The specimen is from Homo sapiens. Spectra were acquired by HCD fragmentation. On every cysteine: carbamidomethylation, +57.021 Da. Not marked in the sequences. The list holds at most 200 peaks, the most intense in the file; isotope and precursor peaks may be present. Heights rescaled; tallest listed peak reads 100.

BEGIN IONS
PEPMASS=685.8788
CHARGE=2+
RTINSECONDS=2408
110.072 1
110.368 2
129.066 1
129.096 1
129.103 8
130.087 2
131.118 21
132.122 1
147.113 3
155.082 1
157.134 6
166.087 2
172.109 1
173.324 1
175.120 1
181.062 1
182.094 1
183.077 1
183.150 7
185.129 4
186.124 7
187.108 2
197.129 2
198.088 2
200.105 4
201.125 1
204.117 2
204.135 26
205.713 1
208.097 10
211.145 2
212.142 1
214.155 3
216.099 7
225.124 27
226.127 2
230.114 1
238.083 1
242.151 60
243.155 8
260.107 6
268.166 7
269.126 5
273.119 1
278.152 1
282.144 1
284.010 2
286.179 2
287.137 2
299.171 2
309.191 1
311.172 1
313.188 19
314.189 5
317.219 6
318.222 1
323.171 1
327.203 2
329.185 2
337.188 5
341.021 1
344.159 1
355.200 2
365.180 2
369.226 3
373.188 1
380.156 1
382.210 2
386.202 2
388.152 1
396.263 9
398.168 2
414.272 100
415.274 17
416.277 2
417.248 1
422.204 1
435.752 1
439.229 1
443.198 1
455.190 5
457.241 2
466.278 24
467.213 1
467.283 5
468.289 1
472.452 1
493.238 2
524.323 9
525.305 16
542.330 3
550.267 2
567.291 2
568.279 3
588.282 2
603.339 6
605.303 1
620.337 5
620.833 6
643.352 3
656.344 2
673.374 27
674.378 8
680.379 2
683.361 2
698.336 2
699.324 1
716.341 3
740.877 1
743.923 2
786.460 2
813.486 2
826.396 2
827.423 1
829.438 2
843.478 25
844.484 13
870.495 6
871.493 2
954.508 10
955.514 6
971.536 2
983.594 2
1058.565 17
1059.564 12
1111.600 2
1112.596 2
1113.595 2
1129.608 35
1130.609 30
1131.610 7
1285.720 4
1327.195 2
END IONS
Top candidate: IQASQGIMQPLGK
Conf.: confident, 99%
PTMs: none | Molecular formula: C59H103N17O18S | Theoretical neutral mass: 1369.7388 Da | Precursor mass error: +3.1 ppm | Matched intensity: 75% | Cleavages seen: 11 of 12 | Measured neutral mass: 1369.743 Da | Stretches of unproven order: I1-Q2
Ions assigned:
m/z 129.103: y1-H2O
m/z 130.087: y1-NH3
m/z 147.113: y1
m/z 172.109: int(QA-CO)
m/z 183.150: int(PL-CO)
m/z 186.124: y2-H2O
m/z 187.108: y2-NH3
m/z 198.088: int(SQ-H2O)
m/z 200.105: int(QA)
m/z 204.135: y2
m/z 211.145: int(PL)
m/z 214.155: a2
m/z 216.099: int(SQ)
m/z 225.124: b2-NH3
m/z 226.127: b2-NH3 iso1
m/z 242.151: b2
m/z 243.155: b2 iso1
m/z 260.107: int(MQ)
m/z 268.166: int(PLG)
m/z 269.126: int(QAS-H2O)
m/z 273.119: int(SQG)
m/z 287.137: int(QAS)
m/z 299.171: int(QGI)
m/z 313.188: b3
m/z 314.189: b3 iso1
m/z 317.219: y3
m/z 318.222: y3 iso1
m/z 337.188: y6++
m/z 344.159: int(ASQG)
m/z 382.210: b4-H2O
m/z 386.202: int(SQGI)
m/z 396.263: y4-H2O
m/z 414.272: y4
m/z 415.274: y4 iso1
m/z 416.277: y4 iso2
m/z 525.305: y5-NH3
m/z 542.330: y5
m/z 567.291: b6-H2O
m/z 568.279: b6-NH3
m/z 620.337: y12-H2O++
m/z 620.833: y12-H2O++ iso1
m/z 656.344: y6-NH3
m/z 673.374: y6
m/z 674.378: y6 iso1
m/z 680.379: b7-H2O
m/z 786.460: y7
m/z 843.478: y8
m/z 844.484: y8 iso1
m/z 954.508: y9-NH3
m/z 955.514: y9-NH3 iso1
m/z 971.536: y9
m/z 1058.565: y10
m/z 1059.564: y10 iso1
m/z 1111.600: y11-H2O
m/z 1112.596: y11-H2O iso1
m/z 1113.595: y11-H2O iso2
m/z 1129.608: y11
m/z 1130.609: y11 iso1
m/z 1131.610: y11 iso2